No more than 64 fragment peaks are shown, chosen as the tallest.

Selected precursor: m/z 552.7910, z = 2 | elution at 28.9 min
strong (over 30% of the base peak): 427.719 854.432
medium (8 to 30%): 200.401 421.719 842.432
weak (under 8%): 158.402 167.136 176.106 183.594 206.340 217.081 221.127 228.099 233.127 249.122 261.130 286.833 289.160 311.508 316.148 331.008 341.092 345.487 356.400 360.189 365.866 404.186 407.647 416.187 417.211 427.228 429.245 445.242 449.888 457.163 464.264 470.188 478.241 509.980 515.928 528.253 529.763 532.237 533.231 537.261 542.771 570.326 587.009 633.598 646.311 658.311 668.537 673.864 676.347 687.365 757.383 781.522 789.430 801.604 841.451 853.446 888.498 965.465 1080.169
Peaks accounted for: none
Top hit: unassigned
Precursor neutral mass: 1103.567 Da

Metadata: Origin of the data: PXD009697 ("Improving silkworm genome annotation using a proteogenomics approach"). Source organism: Bombyx mori. Cleavage enzyme: trypsin. Acquired on LTQ Orbitrap.